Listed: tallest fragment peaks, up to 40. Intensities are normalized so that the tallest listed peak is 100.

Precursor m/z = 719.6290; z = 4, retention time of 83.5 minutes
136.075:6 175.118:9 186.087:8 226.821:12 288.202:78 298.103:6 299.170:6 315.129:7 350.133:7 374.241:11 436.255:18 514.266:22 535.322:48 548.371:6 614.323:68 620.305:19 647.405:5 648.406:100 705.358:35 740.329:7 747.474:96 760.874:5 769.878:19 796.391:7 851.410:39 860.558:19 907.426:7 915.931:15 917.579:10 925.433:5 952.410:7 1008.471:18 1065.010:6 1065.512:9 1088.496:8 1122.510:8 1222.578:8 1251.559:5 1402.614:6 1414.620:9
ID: [TMTpro]-MVLVLGQEYEGLPDAARDPNDLR
Estimated probability: 0.99
PTMs: a TMTpro tag on the N-terminus | Formula: C119[13C]7H204N32[15N]2O40S | Error: -0.0 ppm | Explained intensity: 87% | Order taken from the database: G11-L12, P13-D14, A15-D18, P19-D21
Fragment assignments:
mz,ion
175.118,y1
288.202,y2
614.323,y5
514.266,y9++
620.305,y11++
705.358,y13++
769.878,y14++
851.410,y15++
915.931,y16++
1008.471,y18++
1065.010,y19++
436.255,b1
535.322,b2
648.406,b3
747.474,b4
860.558,b5
917.579,b6
1222.578,y11-NH3
760.874,y14-H2O++
907.426,y16-NH3++
186.087,internal GQ
299.170,internal LGQ
315.129,internal GQE
350.133,internal YEG
136.075,imm. Y
1065.512,y19++ iso1

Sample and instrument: Proteolysis was carried out with trypsin. The instrument was Orbitrap Fusion Lumos.